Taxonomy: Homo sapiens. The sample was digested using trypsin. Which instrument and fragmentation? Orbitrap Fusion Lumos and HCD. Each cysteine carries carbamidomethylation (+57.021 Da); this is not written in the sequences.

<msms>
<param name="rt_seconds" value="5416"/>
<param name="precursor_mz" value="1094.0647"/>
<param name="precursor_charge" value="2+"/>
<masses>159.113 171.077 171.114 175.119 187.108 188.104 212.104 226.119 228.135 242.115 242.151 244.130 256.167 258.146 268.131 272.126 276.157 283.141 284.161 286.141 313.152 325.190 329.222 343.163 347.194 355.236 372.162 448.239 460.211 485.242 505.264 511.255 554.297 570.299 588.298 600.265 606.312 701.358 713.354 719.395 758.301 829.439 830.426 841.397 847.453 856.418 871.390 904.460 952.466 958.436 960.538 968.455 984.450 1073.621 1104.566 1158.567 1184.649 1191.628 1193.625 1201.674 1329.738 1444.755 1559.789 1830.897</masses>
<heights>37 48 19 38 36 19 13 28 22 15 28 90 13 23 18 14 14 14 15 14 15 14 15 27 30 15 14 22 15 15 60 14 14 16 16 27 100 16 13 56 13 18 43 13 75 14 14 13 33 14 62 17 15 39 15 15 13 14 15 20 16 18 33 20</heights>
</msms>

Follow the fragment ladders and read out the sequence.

The neutral mass calculated from the precursor m/z 1094.0647 and charge 2+ is 2186.115 Da.

y ladder as read from the C-terminus, with water plus a proton (19.018) as the base:
y2 276.157: +257.139 = possibly E + K, or R + T
y3 347.194: +71.037 = A
y4 448.239: +101.045 = T
y5 505.264: +57.025 = G
y6 606.312: +101.048 = T
y7 719.395: +113.083 = L/I
y8 847.453: +128.058 = Q
y9 960.538: +113.085 = L/I
y10 1073.621: +113.083 = L/I
y11 1201.674: +128.053 = Q
y12 1329.738: +128.064 = Q
y13 1444.755: +115.017 = D
y14 1559.789: +115.034 = D
y? 1830.897: +271.108 = residues not identified by this step
What remains between the final y ion and the whole peptide (MH+)? 356.23 = residues not identified by this step

b series, read from the N-terminus, starting from a proton (1.007):
b2 187.108: +186.101 = possibly S + V
b3 244.130: +57.022 = G

Between the cleavages of b 244.130 and y 1830.897, by the precursor mass: 113.10 = L/I

Sequence with mass gaps: <186.101>GL<271.108>DDQQLLQLTGTA<257.139>. L is written for L/I.

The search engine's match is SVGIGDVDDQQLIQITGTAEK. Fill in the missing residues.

186.101 = SV (calculated 186.100)
271.108 = GDV (calculated 271.117)
257.139 = EK (calculated 257.138)
Whole peptide: calculated 2186.107 Da, measured 2186.115.

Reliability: 0.99
Explained peaks: a(2) 159.113, GI internal 171.114, b(2) 187.108, b(3)-H2O 226.119, GIG internal 228.135, QL internal 242.151, b(3) 244.130, y(2)-H2O 258.146, GDV internal 272.126, y(2) 276.157, IGD internal 286.141, GIGD internal 343.163, y(3) 347.194, QLI internal 355.236, y(4) 448.239, y(5) 505.264, b(6)-H2O 511.255, y(6)-H2O 588.298, y(6) 606.312, y(7) 719.395, y(8)-H2O 829.439, y(8)-NH3 830.426, y(8) 847.453, y(9) 960.538, y(10) 1073.621, y(11)-NH3 1184.649, y(11) 1201.674, y(12) 1329.738, y(13) 1444.755, y(14) 1559.789, y(17) 1830.897